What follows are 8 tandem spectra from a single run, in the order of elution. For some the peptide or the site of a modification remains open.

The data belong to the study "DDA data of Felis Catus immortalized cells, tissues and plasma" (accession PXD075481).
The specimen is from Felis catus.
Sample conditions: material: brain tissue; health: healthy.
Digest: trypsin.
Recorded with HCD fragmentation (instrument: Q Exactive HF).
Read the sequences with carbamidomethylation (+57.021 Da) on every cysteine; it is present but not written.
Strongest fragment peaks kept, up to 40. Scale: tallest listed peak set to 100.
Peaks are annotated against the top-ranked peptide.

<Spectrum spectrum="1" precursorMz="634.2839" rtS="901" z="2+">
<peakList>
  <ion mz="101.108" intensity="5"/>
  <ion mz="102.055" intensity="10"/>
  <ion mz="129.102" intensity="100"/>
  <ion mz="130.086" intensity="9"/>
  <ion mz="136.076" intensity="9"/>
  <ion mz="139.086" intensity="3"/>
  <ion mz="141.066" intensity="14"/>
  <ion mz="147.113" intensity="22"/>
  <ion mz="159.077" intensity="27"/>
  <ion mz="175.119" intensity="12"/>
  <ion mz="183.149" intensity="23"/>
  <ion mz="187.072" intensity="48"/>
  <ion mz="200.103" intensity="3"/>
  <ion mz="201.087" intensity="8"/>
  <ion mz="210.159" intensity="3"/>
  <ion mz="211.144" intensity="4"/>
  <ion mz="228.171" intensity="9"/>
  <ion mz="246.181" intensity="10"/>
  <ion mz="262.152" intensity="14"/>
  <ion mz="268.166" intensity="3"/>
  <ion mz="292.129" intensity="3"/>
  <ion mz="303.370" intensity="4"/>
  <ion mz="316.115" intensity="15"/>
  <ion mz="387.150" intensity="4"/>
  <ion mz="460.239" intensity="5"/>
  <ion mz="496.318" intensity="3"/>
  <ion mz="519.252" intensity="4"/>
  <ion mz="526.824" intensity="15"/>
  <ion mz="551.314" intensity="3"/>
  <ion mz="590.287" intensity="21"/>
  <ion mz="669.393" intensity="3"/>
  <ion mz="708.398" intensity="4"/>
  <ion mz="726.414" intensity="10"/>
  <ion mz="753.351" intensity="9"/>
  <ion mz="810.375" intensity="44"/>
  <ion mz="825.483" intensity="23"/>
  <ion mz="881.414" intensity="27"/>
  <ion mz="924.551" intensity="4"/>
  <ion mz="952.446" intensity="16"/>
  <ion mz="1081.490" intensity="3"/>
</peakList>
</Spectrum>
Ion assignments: 175.12 = y1, 262.15 = y2, 519.25 = y4, 590.29 = y5, 753.35 = y6, 810.38 = y7, 881.41 = y8, 952.45 = y9, 1081.49 = y10, 187.07 = b2, 316.12 = b3, 387.15 = b4, 159.08 = a2, 200.10 = internal-AQ, 201.09 = internal-EA, 292.13 = internal-AGY, 102.06 = imm(E), 136.08 = imm(Y)
Suggested sequence: GEEAAGYAQESR
P(correct): 99%
Modified residues: none; Error: +4.4 ppm; Source protein: CaM kinase like vesicle associated (CAMKV, A0ABI7ZD31); Residues whose order the peaks leave open: G1-E2, Q9-E10

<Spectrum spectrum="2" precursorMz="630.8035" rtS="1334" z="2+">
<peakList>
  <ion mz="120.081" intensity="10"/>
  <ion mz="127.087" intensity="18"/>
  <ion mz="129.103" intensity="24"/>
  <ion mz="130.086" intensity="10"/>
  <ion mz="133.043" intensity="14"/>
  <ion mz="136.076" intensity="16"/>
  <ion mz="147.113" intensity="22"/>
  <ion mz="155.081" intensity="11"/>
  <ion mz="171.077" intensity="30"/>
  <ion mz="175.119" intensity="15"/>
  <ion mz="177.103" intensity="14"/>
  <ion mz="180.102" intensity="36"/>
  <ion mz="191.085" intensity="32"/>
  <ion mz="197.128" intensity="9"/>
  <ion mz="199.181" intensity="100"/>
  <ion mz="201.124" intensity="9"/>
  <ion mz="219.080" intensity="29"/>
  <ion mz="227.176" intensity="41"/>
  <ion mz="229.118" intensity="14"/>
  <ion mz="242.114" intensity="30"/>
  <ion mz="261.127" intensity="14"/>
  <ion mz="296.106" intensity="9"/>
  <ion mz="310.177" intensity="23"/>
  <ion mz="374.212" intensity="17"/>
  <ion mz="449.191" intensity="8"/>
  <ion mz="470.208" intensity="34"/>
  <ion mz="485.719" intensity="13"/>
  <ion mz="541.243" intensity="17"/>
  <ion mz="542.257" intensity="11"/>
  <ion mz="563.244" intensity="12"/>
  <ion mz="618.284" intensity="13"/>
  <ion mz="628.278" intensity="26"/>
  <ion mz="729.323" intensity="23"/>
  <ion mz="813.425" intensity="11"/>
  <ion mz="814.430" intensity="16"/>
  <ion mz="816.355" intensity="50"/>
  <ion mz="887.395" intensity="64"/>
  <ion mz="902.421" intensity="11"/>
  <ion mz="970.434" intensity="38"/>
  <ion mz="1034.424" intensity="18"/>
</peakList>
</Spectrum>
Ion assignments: 147.11 = y1, 310.18 = y2, 470.21 = y3, 541.24 = y4, 628.28 = y5, 729.32 = y6, 816.36 = y7, 887.40 = y8, 1034.42 = y9, 227.18 = b2, 374.21 = b3, 129.10 = y1-H2O, 130.09 = y1-NH3, 970.43 = y9-CH4SO, 199.18 = a2, 191.09 = internal-M(+15.99)A-CO, 219.08 = internal-M(+15.99)A, 261.13 = internal-LM(+15.99), 133.04 = imm(C(cam)), 136.08 = imm(Y)
Suggested sequence: LLM(+15.99)ASTSACYK
P(correct): 99%
Modified residues: oxidation on M3; Error: +2.7 ppm; Source protein: Protein-arginine deiminase (PADI2, A0ABI8AK59); Residues whose order the peaks leave open: none

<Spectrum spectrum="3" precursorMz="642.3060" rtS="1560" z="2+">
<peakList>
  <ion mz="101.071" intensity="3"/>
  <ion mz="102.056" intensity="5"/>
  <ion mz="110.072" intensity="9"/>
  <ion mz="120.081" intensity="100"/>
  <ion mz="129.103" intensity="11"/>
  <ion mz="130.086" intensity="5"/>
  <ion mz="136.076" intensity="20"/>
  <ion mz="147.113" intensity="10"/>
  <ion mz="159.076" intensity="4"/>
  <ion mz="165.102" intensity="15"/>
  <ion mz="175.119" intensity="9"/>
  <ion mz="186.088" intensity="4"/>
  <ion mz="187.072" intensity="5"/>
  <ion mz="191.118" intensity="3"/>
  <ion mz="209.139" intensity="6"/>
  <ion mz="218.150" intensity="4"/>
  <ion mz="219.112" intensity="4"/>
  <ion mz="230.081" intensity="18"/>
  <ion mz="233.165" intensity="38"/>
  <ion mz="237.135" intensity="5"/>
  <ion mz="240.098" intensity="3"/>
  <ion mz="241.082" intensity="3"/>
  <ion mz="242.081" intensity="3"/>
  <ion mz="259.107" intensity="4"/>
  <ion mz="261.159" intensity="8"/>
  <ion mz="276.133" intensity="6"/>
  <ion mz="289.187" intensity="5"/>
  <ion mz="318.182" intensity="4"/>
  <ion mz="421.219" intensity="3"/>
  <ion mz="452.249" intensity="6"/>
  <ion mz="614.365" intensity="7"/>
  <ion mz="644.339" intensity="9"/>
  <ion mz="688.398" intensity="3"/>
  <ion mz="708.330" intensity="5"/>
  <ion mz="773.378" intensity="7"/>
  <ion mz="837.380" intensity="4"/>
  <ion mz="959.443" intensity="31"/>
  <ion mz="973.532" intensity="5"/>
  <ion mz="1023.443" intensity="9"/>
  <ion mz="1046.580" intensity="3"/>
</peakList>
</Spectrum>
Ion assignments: 147.11 = y1, 218.15 = y2, 289.19 = y3, 452.25 = y4, 276.13 = b2, 129.10 = y1-H2O, 130.09 = y1-NH3, 259.11 = b2-NH3, 101.07 = imm(Q), 102.06 = imm(E), 120.08 = imm(F), 136.08 = imm(Y)
Suggested sequence: FQEEANIYAAK
P(correct): 90%
Modified residues: none; Error: -17.1 ppm; Source protein: PBX homeobox 1 (PBX1, A0ABI7X4I6); Residues whose order the peaks leave open: F1-Q2, E3-I7

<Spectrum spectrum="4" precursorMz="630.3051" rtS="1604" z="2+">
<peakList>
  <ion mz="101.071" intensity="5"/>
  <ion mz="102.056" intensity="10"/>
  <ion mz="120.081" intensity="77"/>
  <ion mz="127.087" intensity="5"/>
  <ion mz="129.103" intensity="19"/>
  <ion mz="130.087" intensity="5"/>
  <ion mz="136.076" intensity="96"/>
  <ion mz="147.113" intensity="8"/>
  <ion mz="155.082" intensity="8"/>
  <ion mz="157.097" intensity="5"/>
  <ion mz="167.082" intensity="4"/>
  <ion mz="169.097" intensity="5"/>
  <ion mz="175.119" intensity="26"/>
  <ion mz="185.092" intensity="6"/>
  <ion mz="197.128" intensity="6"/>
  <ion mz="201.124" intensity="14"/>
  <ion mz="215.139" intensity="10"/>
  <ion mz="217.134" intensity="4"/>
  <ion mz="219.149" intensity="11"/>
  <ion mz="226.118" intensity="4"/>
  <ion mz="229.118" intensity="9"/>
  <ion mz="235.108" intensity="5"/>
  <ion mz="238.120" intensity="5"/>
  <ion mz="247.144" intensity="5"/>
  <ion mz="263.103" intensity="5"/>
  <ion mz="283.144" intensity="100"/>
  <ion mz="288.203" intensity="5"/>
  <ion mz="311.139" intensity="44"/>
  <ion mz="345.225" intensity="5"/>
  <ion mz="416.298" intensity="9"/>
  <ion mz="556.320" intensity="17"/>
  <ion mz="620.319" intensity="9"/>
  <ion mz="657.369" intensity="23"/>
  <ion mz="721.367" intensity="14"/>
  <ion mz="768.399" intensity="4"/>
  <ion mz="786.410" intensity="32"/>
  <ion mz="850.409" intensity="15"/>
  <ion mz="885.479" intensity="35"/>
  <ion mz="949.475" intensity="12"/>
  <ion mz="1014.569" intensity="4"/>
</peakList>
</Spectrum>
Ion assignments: 175.12 = y1, 345.23 = y3, 620.32 = y6, 721.37 = y7, 850.41 = y8, 949.48 = y9, 311.14 = b2, 556.32 = y6-CH4SO, 657.37 = y7-CH4SO, 786.41 = y8-CH4SO, 885.48 = y9-CH4SO, 283.14 = a2, 201.12 = internal-VE-CO, 219.15 = internal-FV-CO, 229.12 = internal-VE, 247.14 = internal-FV, 102.06 = imm(E), 120.08 = imm(F), 136.08 = imm(Y)
Suggested sequence: YFVETGAM(+15.99)AVR
P(correct): 99%
Modified residues: oxidation on M8; Error: -4.7 ppm; Source protein: T-complex protein 1 subunit alpha (TCP1, A0ABI7Z4U7); Residues whose order the peaks leave open: Y1-F2, G6-M8, A9-V10

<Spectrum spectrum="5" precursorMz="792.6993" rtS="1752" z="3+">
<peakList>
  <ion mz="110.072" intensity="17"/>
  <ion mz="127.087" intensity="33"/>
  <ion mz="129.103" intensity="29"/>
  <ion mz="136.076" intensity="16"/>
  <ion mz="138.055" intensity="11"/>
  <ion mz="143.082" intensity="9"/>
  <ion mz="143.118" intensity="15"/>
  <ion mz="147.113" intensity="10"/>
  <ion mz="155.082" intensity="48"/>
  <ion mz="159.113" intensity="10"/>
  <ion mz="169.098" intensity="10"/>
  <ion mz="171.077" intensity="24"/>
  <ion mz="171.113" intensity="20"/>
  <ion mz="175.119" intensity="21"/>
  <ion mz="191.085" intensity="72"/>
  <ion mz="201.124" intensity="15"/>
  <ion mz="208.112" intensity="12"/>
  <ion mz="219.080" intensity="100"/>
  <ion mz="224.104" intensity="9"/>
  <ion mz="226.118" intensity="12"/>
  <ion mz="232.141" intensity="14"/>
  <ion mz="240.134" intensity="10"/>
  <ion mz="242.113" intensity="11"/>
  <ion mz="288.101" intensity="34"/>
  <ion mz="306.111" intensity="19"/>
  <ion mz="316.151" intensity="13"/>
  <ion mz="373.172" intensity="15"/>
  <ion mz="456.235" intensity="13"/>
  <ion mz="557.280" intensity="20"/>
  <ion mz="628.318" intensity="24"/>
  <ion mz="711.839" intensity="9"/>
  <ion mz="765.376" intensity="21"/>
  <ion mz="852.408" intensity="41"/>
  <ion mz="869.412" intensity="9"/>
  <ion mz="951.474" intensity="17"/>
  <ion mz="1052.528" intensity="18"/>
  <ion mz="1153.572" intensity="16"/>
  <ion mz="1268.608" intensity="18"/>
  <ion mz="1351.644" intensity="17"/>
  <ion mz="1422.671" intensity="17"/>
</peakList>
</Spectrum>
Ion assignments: 175.12 = y1, 232.14 = y2, 456.24 = y4, 557.28 = y5, 628.32 = y6, 765.38 = y7, 852.41 = y8, 951.47 = y9, 1052.53 = y10, 1153.57 = y11, 1268.61 = y12, 219.08 = b2, 306.11 = b3, 1351.64 = y13-CH4SO, 1422.67 = y14-CH4SO, 155.08 = b2-CH4SO, 242.11 = b3-CH4SO, 288.10 = b3-H2O, 191.09 = a2, 143.12 = internal-GL-CO, 171.11 = internal-GL, 201.12 = internal-LS, 316.15 = internal-LSD, 373.17 = internal-GLSD, 110.07 = imm(H)
Suggested sequence: M(+15.99)ASVGLSDIAM(+15.99)DTTVSHATSHGR
P(correct): 99%
Modified residues: oxidation on M1 and oxidation on M11; Error: -3.6 ppm; Source protein: Heparan sulfate proteoglycan 2 (HSPG2, A0ABI8AJX6); Residues whose order the peaks leave open: M1-A2, V4-M11, S20-H21

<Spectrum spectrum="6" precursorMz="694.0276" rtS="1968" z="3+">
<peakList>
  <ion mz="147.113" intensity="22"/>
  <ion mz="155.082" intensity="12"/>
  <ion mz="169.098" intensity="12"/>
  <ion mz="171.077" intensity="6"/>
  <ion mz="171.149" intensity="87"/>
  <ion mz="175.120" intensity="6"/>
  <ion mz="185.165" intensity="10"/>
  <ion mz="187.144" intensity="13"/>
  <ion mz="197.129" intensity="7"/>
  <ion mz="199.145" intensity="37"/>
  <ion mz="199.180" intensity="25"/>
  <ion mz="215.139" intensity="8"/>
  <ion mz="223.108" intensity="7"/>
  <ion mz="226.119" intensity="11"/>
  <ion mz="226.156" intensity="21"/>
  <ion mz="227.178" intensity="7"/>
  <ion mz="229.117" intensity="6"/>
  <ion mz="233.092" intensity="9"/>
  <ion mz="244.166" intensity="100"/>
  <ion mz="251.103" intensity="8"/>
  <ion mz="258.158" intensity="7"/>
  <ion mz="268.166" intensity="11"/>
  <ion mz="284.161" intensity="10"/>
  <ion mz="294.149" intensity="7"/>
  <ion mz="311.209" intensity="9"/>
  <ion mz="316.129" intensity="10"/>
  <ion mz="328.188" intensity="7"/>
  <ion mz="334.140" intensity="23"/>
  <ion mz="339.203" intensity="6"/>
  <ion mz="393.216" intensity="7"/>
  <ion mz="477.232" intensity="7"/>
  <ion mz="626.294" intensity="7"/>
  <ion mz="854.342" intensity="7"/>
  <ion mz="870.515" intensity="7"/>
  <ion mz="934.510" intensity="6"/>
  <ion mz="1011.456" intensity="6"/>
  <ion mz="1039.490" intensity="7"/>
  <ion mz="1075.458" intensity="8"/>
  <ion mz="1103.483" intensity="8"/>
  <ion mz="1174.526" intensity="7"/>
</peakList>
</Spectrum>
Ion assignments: 147.11 = y1, 244.17 = y2, 199.15 = b2, 226.16 = y2-H2O, 171.15 = a2, 187.14 = internal-TL-CO, 197.13 = internal-VP, 215.14 = internal-TL, 223.11 = internal-YS-CO, 233.09 = internal-YS-H2O, 251.10 = internal-YS
Suggested sequence: VVYSTLAGEQYHEM(+15.99)LVPK
P(correct): 60%
Competing matches: none of these - 40%

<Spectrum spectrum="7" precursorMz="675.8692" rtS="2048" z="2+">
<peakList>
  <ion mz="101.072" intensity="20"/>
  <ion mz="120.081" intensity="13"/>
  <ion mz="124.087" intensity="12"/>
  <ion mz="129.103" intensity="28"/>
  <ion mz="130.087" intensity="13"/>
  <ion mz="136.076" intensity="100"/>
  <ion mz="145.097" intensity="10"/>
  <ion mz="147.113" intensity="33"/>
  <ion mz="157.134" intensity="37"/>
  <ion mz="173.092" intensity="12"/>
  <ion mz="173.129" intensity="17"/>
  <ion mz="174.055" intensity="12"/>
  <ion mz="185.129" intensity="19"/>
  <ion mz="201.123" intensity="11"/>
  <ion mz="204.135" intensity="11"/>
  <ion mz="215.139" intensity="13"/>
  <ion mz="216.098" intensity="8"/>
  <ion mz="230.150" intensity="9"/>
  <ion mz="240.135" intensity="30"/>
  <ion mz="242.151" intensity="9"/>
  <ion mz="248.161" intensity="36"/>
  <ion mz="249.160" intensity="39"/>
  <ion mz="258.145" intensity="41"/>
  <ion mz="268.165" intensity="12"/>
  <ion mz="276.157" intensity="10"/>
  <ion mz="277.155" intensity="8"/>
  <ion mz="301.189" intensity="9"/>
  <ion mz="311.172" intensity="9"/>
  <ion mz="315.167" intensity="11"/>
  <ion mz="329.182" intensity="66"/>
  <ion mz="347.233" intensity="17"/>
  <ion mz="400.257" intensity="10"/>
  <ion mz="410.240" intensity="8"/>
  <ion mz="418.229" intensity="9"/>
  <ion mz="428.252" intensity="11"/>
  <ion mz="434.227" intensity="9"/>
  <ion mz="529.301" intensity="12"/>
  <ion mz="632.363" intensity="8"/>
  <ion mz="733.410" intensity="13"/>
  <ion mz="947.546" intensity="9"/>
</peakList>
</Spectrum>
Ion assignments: 147.11 = y1, 204.14 = y2, 434.23 = y4, 185.13 = b2, 428.25 = b5, 529.30 = b6, 129.10 = y1-H2O, 130.09 = y1-NH3, 315.17 = y3-H2O, 268.17 = b3-H2O, 410.24 = b5-H2O, 157.13 = a2, 400.26 = a5, 101.07 = imm(Q), 120.08 = imm(F)
Suggested sequence: AITAATLQFTEGK
P(correct): 99%
Modified residues: none; Error: +3.5 ppm; Source protein: Spectrin beta chain (SPTB, A0ABI8ABE0); Residues whose order the peaks leave open: A1-I2, T3-A5, L7-F9, T10-E11

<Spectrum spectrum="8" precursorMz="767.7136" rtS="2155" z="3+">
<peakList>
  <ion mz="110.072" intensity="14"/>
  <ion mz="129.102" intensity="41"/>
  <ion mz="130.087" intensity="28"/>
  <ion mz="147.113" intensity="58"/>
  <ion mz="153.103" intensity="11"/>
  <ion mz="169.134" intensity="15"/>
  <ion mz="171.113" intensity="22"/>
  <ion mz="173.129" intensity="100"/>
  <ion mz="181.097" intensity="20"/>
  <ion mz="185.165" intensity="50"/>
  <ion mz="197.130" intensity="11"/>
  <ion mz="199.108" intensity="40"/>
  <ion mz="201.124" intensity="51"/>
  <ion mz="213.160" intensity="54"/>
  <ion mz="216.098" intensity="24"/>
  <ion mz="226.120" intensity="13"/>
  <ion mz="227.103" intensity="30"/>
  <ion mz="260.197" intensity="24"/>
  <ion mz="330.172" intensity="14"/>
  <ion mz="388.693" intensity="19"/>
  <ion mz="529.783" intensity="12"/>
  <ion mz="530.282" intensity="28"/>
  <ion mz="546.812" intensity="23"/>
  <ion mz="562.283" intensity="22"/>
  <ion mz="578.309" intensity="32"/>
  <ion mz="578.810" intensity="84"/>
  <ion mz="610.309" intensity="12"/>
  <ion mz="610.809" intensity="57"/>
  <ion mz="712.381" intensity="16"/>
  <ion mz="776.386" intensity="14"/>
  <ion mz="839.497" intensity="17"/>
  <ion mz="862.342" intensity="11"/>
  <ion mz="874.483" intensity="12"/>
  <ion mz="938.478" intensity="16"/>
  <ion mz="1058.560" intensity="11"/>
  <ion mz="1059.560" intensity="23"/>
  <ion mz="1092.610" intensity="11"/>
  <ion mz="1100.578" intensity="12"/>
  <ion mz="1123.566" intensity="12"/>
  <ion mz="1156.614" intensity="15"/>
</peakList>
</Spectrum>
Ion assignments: 388.69 = y6^2, 197.13 = b2, 776.39 = b8, 712.38 = y6-CH4SO, 938.48 = y8-CH4SO, 169.13 = a2
Suggested sequence: VPPAPGQESPIPEPEPM(+15.99)LPM(+15.99)R
P(correct): 60%
Competing matches: none of these - 40%